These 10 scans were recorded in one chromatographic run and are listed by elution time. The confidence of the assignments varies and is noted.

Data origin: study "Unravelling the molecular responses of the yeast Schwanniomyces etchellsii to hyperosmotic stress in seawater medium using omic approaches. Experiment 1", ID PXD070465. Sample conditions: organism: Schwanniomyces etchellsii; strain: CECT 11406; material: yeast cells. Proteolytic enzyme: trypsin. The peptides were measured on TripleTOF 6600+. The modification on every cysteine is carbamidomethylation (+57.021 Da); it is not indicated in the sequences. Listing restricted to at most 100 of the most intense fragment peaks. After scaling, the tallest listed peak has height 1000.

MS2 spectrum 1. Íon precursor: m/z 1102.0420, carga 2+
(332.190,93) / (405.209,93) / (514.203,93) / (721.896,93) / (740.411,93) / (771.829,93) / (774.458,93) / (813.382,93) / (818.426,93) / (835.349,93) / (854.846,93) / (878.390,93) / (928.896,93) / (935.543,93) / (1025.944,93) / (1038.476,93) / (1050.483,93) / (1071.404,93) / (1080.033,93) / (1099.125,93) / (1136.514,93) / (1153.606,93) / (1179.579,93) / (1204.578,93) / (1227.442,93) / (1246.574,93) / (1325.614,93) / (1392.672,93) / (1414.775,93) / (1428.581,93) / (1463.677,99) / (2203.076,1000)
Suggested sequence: KYGTSAGNVGDEGGVAPNIGSPR - 60%
Precursor neutral mass: 2202.069 Da
Peak labels: 740.411 -> y7, 1050.483 -> b11, 1153.606 -> y12, 1463.677 -> b16, 2203.076 -> parent

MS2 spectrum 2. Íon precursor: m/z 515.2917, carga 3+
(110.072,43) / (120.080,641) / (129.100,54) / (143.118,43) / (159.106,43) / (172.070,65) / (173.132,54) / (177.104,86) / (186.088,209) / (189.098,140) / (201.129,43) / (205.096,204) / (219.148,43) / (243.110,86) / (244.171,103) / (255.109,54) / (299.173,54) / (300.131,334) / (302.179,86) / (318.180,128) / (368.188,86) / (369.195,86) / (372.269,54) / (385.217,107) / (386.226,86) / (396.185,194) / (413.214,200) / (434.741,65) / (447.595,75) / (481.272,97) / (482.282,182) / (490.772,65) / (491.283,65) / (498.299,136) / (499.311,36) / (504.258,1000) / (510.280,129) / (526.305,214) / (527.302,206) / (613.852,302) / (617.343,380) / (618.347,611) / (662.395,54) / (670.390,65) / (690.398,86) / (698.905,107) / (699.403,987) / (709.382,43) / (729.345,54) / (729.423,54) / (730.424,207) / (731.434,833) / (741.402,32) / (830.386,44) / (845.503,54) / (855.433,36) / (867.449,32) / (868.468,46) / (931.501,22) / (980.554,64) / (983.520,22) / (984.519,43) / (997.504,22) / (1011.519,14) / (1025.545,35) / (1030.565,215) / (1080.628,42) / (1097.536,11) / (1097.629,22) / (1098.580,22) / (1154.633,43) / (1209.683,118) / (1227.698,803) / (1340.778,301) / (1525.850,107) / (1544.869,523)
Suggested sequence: FGIFVLHDKDKPK - 90%
Mods: none | Mass error: -1.7 ppm | Backbone bonds with an ion: 5 of 12 | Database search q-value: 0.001 | Precursor neutral mass: 1542.853 Da
Peak labels: 110.072 -> Imm-H, 120.080 -> Imm-F, 177.104 -> a2, 205.096 -> b2, 318.180 -> b3, 490.772 -> y8(2+), 613.852 -> y10(2+), 670.390 -> y11(2+), 690.398 -> y12-NH3(2+), 698.905 -> y12(2+), 730.424 -> y6, 980.554 -> y8, 1209.683 -> y10-NH3

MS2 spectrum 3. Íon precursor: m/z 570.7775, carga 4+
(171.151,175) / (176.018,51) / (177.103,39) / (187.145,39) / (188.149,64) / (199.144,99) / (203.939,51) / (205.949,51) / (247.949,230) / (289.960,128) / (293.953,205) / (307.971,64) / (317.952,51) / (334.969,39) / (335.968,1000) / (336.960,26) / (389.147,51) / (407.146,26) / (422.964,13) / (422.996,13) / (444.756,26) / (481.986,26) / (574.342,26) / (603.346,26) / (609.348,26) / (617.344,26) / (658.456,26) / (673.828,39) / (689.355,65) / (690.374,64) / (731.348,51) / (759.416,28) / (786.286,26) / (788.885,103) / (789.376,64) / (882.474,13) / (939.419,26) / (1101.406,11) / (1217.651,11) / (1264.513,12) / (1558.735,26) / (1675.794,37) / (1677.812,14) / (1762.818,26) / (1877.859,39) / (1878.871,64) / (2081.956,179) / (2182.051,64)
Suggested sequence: VVGFDSVDDESKQDRPFPSR - 90%
Mods: none | Mass error: -0.4 ppm | Backbone bonds with an ion: 8 of 19 | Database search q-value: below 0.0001 | Precursor neutral mass: 2279.081 Da
Peak labels: 171.151 -> a2, 199.144 -> b2, 731.348 -> y12(2+), 759.416 -> y6, 788.885 -> y13(2+), 939.419 -> y16(2+), 1217.651 -> y10, 1558.735 -> y13-H2O, 1675.794 -> y14, 1762.818 -> y15, 1877.859 -> y16, 1878.871 -> y16 iso1, 2081.956 -> y18

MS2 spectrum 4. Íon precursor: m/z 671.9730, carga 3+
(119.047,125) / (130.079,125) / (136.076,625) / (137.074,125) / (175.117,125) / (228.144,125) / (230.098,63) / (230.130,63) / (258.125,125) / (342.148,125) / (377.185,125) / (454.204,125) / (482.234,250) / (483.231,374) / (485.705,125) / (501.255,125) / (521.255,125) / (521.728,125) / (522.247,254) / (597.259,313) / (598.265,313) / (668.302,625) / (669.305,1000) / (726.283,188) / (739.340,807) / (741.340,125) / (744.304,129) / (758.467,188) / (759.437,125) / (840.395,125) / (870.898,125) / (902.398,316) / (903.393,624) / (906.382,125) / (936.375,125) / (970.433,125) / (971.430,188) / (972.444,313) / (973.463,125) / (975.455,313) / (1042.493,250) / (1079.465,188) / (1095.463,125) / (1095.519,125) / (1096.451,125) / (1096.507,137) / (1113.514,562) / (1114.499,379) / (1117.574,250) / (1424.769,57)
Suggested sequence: WAGNANELNAAYAADGYSR - 90%
Mods: none | Mass error: -0.2 ppm | Backbone bonds with an ion: 8 of 18 | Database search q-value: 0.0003 | Precursor neutral mass: 2012.897 Da
Peak labels: 136.076 -> Imm-Y, 175.117 -> y1, 230.130 -> a2, 258.125 -> b2, 482.234 -> y4, 597.259 -> y5, 668.302 -> y6, 726.283 -> b7-NH3, 739.340 -> y7, 902.398 -> y8, 970.433 -> b9

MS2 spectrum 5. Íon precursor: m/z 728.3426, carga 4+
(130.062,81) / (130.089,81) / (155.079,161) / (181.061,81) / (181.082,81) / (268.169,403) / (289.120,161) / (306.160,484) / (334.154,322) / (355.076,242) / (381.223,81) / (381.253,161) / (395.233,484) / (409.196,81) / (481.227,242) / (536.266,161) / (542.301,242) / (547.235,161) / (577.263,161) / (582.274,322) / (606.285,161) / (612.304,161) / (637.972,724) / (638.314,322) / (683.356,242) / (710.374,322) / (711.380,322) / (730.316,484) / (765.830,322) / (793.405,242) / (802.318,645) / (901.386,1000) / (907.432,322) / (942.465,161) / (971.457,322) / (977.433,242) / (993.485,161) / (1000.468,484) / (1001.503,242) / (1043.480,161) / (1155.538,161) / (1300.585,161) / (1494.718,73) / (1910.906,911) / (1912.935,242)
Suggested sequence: NEKGEDEVVPGLLACGEAACASVHGANR - 90%
Mods: only the fixed ones | Mass error: +0.6 ppm | Backbone bonds with an ion: 7 of 27 | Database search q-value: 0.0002 | Precursor neutral mass: 2909.341 Da
Peak labels: 268.169 -> int(PGL), 381.253 -> int(PGLL), 730.316 -> y14(2+), 765.830 -> y15(2+), 793.405 -> y8-H2O, 802.318 -> b7, 901.386 -> b8, 907.432 -> y18(2+), 971.457 -> y9, 1000.468 -> b9, 1910.906 -> y19

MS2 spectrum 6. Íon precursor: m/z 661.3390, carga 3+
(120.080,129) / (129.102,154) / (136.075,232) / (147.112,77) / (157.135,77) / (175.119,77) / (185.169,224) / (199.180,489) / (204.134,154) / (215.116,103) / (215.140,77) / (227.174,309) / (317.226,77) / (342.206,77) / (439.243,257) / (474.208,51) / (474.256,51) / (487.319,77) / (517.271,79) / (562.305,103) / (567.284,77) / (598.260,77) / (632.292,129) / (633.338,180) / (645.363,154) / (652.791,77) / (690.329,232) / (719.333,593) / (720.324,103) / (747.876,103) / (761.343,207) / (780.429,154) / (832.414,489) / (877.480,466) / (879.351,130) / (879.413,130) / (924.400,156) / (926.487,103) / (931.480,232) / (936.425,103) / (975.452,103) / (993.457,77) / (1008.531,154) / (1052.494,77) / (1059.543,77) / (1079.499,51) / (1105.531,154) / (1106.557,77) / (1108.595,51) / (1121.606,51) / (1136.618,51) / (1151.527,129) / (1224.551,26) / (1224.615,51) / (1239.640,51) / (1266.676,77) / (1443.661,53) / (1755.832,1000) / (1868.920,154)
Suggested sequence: LLDFNNEKMPFASASIGK - 99%
Mods: none | Mass error: -1.4 ppm | Backbone bonds with an ion: 10 of 17 | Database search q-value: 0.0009 | Precursor neutral mass: 1980.995 Da
Peak labels: 120.080 -> Imm-F, 129.102 -> y1-H2O, 147.112 -> y1, 199.180 -> a2, 204.134 -> y2, 227.174 -> b2, 342.206 -> b3, 439.243 -> y9(2+), 633.338 -> y12(2+), 780.429 -> y8, 877.480 -> y9, 1008.531 -> y10, 1105.531 -> b9, 1136.618 -> y11, 1755.832 -> y16, 1868.920 -> y17

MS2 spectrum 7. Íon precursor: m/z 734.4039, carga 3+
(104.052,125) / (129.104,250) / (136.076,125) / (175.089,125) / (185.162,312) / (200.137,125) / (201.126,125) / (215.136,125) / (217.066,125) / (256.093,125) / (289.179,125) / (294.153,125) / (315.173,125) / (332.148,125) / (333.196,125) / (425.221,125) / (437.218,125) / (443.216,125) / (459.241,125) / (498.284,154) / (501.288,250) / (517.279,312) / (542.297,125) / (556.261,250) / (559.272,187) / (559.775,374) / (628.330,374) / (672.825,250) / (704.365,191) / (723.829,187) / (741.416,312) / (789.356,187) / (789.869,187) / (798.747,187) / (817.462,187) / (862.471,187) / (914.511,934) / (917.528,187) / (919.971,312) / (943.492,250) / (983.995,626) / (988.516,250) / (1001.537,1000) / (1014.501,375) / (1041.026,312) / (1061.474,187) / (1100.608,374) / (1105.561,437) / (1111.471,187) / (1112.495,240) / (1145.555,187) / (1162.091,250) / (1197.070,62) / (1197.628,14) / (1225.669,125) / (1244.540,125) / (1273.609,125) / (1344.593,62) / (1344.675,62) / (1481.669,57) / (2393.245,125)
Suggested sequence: LVEAFGAGTAAIVSPIGNISWK - 90%
Mods: none | Mass error: +0.3 ppm | Backbone bonds with an ion: 7 of 21 | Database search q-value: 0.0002 | Precursor neutral mass: 2200.190 Da
Peak labels: 129.104 -> y1-H2O, 185.162 -> a2, 315.173 -> y5-H2O(2+), 333.196 -> y2, 542.297 -> b5-H2O, 704.365 -> y6, 817.462 -> y7, 914.511 -> y8, 988.516 -> b11, 1001.537 -> y9, 1100.608 -> y10

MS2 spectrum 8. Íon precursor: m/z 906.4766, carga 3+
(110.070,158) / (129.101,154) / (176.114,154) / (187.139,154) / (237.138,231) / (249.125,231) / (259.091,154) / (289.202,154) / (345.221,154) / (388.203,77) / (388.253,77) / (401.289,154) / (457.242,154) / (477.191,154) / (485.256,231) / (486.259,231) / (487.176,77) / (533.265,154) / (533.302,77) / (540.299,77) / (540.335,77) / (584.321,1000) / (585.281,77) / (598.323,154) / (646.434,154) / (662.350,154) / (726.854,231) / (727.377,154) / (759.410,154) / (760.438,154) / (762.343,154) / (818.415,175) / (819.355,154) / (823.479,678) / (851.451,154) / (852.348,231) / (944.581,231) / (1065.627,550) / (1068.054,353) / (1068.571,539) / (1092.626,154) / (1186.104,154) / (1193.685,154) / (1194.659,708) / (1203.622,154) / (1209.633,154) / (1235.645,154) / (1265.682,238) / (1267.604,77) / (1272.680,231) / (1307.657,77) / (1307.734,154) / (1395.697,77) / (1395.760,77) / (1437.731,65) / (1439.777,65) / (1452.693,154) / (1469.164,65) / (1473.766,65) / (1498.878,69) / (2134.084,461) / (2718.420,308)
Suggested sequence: TFVHVPSLIEAEEAEEIGVEHLLR - 90%
Mods: none | Mass error: +0.3 ppm | Backbone bonds with an ion: 9 of 23 | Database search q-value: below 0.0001 | Precursor neutral mass: 2716.408 Da
Peak labels: 110.070 -> Imm-H, 249.125 -> b2, 401.289 -> y3, 485.256 -> b4, 533.302 -> y9(2+), 584.321 -> b5, 662.350 -> b12(2+), 823.479 -> y7, 1194.659 -> b11, 1265.682 -> y11, 2134.084 -> y19

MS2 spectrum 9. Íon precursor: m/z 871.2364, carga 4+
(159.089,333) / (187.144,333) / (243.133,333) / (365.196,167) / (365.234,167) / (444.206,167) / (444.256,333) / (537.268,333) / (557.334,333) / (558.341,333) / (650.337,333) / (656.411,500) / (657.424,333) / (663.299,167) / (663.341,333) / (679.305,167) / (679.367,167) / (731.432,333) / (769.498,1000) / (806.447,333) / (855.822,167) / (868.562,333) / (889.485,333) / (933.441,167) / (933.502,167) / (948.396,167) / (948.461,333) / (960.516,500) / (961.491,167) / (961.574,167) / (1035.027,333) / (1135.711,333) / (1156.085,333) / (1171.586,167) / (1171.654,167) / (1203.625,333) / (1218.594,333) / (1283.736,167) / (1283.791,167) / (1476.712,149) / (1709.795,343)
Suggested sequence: TLSYCLPSIVHINAQPLLGPGDGPIVLVLAPTR - 60%
Precursor neutral mass: 3480.916 Da
Peak labels: 187.144 -> a2, 444.256 -> y4, 537.268 -> int(PGDGPI), 557.334 -> y5, 656.411 -> y6, 731.432 -> y15(2+), 769.498 -> y7, 868.562 -> y8, 1135.711 -> y11

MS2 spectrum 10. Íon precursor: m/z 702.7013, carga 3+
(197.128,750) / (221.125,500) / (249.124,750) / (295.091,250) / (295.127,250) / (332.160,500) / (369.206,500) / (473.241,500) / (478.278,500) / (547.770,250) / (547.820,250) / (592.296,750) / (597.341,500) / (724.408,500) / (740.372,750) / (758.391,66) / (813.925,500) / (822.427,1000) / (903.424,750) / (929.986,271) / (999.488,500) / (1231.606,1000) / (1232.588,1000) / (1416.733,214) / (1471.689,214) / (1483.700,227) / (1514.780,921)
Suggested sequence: FTTIEGLLTQVYEELHGR - 90%
Mods: none | Mass error: +1.3 ppm | Backbone bonds with an ion: 7 of 17 | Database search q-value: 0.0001 | Precursor neutral mass: 2105.082 Da
Peak labels: 221.125 -> a2, 249.124 -> b2, 332.160 -> b3-H2O, 369.206 -> y3, 592.296 -> b5, 740.372 -> y6, 813.925 -> y14-NH3(2+), 822.427 -> y14(2+), 903.424 -> y7, 1231.606 -> y10, 1514.780 -> y13